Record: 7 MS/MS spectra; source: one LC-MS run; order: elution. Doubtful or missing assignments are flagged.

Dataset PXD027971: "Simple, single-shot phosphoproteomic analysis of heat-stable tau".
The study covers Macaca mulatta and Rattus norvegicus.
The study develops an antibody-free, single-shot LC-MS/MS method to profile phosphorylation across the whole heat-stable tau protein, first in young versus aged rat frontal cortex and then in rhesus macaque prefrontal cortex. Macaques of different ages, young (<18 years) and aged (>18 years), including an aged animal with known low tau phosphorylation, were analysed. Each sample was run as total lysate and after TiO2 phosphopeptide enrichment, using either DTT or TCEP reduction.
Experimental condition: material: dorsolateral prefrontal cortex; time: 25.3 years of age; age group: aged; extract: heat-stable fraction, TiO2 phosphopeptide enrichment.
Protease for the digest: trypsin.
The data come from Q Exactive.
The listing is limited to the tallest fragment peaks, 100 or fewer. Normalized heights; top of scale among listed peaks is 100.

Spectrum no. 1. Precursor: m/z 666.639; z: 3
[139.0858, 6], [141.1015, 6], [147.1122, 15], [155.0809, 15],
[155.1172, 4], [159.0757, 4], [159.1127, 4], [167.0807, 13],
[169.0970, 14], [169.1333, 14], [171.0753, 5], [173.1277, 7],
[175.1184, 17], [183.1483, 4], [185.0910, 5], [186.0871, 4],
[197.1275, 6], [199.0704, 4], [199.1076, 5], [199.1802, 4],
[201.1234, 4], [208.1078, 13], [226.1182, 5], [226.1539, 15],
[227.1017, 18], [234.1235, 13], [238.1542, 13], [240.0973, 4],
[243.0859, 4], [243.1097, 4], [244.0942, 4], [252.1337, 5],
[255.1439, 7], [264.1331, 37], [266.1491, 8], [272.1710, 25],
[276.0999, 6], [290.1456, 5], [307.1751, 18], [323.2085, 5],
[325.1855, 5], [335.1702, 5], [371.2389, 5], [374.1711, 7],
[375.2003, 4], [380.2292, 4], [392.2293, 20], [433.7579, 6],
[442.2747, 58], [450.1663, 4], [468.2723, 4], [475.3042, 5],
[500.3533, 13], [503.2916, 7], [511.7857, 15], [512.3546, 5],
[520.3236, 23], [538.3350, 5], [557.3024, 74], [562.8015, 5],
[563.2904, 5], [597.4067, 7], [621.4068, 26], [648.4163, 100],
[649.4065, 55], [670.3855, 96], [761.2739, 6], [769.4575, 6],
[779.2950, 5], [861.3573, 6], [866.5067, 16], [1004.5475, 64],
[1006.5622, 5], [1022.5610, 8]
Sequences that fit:
1) AGM[Oxidation]SSNQSVSS[Phospho]PVLDAVPR (favoured)
2) AGM[Oxidation]SSNQSVS[Phospho]SPVLDAVPR (outside chance)
Positional isomers that this scan does not fully resolve.
Explained peaks for the leading candidate:
mz,ion
175.12,y1
255.14,y2-17
272.17,y2
276.10,b3
371.24,y3
433.76,y8^2
442.27,y4
450.17,b5
468.27,y9-98^2
511.79,y10-98^2
557.30,y5
670.39,y6
769.46,y7
779.30,b8
866.51,y8
1022.56,y10-98

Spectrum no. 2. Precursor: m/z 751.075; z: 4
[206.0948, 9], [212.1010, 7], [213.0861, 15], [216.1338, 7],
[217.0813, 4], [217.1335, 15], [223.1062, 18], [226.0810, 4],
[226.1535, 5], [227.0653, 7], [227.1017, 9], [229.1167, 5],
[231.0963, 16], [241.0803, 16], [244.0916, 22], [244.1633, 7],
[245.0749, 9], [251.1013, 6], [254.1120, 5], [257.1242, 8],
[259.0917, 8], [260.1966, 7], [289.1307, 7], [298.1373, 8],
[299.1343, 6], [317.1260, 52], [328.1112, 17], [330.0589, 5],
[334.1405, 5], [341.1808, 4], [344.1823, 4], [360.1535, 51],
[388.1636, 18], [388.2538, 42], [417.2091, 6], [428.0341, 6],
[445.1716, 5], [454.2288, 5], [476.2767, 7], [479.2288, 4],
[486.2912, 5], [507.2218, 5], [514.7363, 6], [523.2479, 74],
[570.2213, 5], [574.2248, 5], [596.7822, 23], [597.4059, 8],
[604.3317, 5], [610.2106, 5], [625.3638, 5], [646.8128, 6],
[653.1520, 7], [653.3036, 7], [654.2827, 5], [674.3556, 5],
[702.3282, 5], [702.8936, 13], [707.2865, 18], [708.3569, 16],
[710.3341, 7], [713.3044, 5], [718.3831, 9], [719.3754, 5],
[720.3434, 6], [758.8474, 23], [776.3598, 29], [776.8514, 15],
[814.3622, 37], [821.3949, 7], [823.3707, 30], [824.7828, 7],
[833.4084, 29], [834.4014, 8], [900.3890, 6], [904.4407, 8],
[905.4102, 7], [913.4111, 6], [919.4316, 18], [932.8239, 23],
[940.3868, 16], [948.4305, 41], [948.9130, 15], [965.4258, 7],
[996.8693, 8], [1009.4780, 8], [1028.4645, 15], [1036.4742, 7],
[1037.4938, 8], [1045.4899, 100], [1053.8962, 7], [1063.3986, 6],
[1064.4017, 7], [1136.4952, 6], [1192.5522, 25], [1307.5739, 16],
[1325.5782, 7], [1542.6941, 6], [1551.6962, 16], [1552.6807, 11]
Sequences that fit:
1) MGQAGSTIS[Phospho]NSHAQPFDFPDDNQNSKK (outside chance)
2) MGQAGS[Phospho]TISNSHAQPFDFPDDNQNSKK (outside chance)
3) MGQAGST[Phospho]ISNSHAQPFDFPDDNQNSKK (outside chance)
4) MGQAGSTISNS[Phospho]HAQPFDFPDDNQNSKK (outside chance)
Positional isomers that this scan does not fully resolve.
Explained peaks for the leading candidate:
mz,ion
257.12,int. GQA
289.13,a3
317.13,b3
328.11,int. PDD
360.15,int. PFD
388.16,b4
417.21,y7^2
476.28,y4
507.22,int. PFDF
514.74,y9-17^2
523.25,y9^2
596.78,y10^2
604.33,y5
718.38,y6
776.36,y13^2
833.41,y7
948.43,y8
1028.46,y9-17
1045.49,y9
1192.55,y10
1307.57,y11
1551.70,y13

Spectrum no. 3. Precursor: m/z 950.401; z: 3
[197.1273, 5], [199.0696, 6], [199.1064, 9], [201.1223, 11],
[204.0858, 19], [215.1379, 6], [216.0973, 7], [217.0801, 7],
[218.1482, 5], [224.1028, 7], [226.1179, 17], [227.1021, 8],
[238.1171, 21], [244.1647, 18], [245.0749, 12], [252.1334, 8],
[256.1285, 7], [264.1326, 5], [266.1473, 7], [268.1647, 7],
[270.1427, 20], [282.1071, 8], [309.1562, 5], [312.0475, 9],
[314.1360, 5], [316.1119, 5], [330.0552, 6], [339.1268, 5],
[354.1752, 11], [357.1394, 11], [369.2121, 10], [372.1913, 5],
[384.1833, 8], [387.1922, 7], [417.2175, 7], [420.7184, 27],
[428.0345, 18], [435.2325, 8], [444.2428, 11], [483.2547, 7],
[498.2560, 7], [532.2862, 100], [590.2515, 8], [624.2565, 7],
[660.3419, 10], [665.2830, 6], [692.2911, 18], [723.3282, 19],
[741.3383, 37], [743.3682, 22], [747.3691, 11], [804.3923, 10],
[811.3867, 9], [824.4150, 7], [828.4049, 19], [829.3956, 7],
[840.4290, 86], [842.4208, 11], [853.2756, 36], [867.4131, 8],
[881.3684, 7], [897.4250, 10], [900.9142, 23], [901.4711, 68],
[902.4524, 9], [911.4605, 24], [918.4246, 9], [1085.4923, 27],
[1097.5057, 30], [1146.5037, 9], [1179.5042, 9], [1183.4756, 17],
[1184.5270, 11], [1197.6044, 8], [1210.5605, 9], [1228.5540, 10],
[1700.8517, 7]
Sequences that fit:
1) TVS[Phospho]VEGDAPGSDLSTAVDS[Phospho]PGSQPPYR (outside chance)
2) TVSVEGDAPGSDLST[Phospho]AVDS[Phospho]PGSQPPYR (outside chance)
3) TVSVEGDAPGSDLS[Phospho]TAVDS[Phospho]PGSQPPYR (outside chance)
4) TVSVEGDAPGS[Phospho]DLSTAVDS[Phospho]PGSQPPYR (outside chance)
Positional isomers that this scan does not fully resolve.
Explained peaks for the leading candidate:
mz,ion
201.12,b2
226.12,int. APG
270.14,b3-98
357.14,int. PGSD
369.21,b4-98
435.23,y3
498.26,b5-98
532.29,y4
660.34,y5
741.34,b8-98
747.37,y6
804.39,y7
1085.49,y10-98
1183.48,y10
1210.56,b13-98

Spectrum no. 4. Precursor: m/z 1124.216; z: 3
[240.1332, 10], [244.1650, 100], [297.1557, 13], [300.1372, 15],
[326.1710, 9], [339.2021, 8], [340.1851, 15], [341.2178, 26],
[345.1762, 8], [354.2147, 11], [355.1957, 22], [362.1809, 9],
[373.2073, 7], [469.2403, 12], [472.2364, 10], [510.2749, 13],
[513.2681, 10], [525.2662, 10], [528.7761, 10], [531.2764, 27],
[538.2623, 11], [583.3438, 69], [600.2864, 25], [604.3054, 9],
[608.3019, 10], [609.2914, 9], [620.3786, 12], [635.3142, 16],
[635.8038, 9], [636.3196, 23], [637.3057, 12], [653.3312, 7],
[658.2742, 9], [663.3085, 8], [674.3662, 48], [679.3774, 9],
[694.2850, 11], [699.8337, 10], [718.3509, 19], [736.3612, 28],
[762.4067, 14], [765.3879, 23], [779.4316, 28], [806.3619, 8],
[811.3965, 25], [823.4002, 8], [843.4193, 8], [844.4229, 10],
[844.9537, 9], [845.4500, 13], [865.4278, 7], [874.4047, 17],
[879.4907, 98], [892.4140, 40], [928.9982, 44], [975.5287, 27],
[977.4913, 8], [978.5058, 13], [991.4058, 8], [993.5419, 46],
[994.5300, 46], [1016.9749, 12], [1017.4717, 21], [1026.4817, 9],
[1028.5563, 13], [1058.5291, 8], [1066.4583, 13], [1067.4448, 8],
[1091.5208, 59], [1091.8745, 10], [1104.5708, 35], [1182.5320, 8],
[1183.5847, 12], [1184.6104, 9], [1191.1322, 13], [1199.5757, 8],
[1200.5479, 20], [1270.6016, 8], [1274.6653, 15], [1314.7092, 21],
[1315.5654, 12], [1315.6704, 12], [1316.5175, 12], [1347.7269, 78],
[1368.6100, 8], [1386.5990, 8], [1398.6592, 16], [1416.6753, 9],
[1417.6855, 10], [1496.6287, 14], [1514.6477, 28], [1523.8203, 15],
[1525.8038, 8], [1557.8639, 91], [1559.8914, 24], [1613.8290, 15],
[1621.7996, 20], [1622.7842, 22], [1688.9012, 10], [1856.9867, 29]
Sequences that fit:
1) TPGPPSAQSS[Phospho]PIDAQPAMPLPQKDPAQPLEPK (probable)
2) TPGPPSAQS[Phospho]SPIDAQPAMPLPQKDPAQPLEPK (outside chance)
Positional isomers that this scan does not fully resolve.
Explained peaks for the leading candidate:
mz,ion
244.17,y2
297.16,int. AQP
300.14,int. PAM
326.17,int. PID
339.20,int. LPQ
340.19,int. PLE
354.21,int. PQK
355.20,y3-18
373.21,y3
469.24,int. PQKD
510.27,int. PAMPL
525.27,int. PIDAQ
583.34,y5
608.30,b7
674.37,y12^2
679.38,int. PLPQKD
718.35,b8-18
736.36,b8
779.43,y14^2
806.36,b9-17
823.40,b9
844.95,y15^2
845.45,y15^2 M+1
879.49,y8
892.41,b10-98
929.00,y17^2
977.49,y9-17
994.53,y9
1028.56,y19^2
1191.13,y22^2
1315.57,b13
1347.73,y12
1386.60,b14
1416.68,b15-98
1417.69,y26^2
1496.63,b15-18
1514.65,b15
1557.86,y14
1688.90,y15
1856.99,y17

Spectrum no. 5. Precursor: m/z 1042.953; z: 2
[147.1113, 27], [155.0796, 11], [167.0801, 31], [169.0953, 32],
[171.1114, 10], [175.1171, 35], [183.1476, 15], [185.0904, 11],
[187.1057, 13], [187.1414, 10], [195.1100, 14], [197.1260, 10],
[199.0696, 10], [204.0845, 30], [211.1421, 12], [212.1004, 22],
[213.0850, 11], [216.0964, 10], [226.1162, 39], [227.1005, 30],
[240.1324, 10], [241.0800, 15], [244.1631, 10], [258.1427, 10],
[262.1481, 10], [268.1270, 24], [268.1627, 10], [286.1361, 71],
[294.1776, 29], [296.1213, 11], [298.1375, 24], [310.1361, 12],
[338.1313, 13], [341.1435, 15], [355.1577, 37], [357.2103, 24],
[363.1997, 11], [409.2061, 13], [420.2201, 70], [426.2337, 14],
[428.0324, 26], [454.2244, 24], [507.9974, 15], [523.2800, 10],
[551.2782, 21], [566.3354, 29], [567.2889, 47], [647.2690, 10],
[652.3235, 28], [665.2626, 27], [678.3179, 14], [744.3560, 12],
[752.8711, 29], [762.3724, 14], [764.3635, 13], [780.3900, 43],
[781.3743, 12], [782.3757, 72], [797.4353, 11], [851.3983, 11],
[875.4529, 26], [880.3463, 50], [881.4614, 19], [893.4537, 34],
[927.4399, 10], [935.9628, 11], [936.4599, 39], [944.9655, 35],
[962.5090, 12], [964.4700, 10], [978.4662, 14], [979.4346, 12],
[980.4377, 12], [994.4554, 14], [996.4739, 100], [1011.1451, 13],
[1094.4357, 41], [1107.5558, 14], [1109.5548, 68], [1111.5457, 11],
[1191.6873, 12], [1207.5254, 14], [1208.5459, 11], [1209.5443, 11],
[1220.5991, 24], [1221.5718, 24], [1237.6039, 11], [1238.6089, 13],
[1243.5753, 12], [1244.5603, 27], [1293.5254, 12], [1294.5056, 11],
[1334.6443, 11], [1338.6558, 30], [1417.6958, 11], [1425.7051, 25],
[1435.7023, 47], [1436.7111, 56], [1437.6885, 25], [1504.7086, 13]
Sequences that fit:
1) LGDVS[Phospho]PTQIDVSQFGS[Phospho]FK (secure)
Explained peaks:
mz,ion
147.11,y1
169.10,int. VS-18
171.11,b2
187.11,int. VS
216.10,int. SQ
258.14,a3
268.13,b3-18
286.14,b3
294.18,y2
363.20,y3-98
420.22,y4-98
454.22,b5-98
551.28,b6-98
567.29,y5-98
652.32,b7-98
665.26,y5
782.38,y7-98
880.35,y7
893.45,b9-98
996.47,y9-98
1094.44,y9
1107.56,b11-98
1109.55,y10-98
1207.53,y10
1237.60,y11-98
1238.61,y11-98 M+1
1338.66,y12-98
1435.70,y13-98
1436.71,y13-98 M+1

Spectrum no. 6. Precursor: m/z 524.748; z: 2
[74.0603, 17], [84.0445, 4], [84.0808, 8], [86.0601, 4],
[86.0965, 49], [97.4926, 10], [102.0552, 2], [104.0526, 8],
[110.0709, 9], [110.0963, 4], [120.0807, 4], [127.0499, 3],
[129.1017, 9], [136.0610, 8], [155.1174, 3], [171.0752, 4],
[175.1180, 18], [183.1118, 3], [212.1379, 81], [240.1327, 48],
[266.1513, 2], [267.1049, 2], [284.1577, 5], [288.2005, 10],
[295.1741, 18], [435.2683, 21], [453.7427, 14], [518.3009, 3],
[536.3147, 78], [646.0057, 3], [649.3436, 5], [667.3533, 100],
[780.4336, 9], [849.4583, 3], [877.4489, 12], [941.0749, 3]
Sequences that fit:
1) TS[Phospho]LMTFLR (probable)
2) T[Phospho]SLMTFLR (outside chance)
Positional isomers that this scan does not fully resolve.
Explained peaks for the leading candidate:
mz,ion
74.06,a1
86.10,Imm-L/I
104.05,Imm-M
120.08,Imm-F
171.08,b2-98
175.12,y1
284.16,b3-98
288.20,y2
435.27,y3
518.30,y4-18
536.31,y4
649.34,y5-18
667.35,y5
780.43,y6
849.46,y7-98

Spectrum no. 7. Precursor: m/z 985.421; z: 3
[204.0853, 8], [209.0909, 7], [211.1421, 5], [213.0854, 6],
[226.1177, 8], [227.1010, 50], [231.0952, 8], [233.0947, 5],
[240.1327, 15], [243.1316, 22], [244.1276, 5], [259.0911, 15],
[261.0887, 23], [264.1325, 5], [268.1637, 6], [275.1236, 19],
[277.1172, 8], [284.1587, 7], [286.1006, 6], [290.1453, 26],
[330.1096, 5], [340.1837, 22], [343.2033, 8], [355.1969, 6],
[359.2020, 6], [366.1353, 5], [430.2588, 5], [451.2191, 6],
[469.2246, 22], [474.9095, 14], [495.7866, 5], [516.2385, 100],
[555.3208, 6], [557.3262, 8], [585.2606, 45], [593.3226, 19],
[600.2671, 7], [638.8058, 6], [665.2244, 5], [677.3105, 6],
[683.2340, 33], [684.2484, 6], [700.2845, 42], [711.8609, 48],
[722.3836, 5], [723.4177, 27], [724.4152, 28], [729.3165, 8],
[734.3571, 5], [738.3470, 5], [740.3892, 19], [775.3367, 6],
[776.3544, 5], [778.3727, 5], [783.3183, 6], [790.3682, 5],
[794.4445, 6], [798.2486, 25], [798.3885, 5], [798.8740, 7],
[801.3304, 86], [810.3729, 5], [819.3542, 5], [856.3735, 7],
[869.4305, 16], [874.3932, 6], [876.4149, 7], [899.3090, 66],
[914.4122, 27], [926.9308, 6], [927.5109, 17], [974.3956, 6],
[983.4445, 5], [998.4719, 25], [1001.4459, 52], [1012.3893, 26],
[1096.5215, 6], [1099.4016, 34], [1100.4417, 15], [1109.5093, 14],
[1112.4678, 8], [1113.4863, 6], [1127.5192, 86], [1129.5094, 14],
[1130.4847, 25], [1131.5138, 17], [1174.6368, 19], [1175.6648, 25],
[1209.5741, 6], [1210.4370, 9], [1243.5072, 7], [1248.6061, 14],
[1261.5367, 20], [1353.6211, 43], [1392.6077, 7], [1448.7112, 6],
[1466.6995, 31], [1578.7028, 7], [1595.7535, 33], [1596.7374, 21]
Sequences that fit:
1) KTSLYFEEEPELEMESLTDS[Phospho]PEDR (secure)
Explained peaks:
mz,ion
209.09,int. EP-18
227.10,int. EP
231.10,int. EE-28
233.09,int. EM-28
243.13,int. EL
259.09,int. EE
261.09,int. EM
277.12,int. FE
290.15,y2
340.18,int. PEL
430.26,b4
469.22,int. EPEL
516.24,y4
585.26,y5-98
593.32,b5
600.27,int. PELEM
665.22,y5-18
677.31,b11^2
683.23,y5
700.28,y6-98
722.38,b6-18
740.39,b6
798.25,y6
798.39,b13^2
801.33,y13^2
869.43,b7
899.31,y7
914.41,y8-98
998.47,b8
1001.45,y9-98
1012.39,y8
1099.40,y18-17^2
1109.51,b9-18
1127.52,b9
1130.48,y10-98
1210.44,y10-18
1261.54,y11-98
1353.62,b11
1448.71,b12-18
1466.70,b12
1578.70,b13-17
1595.75,b13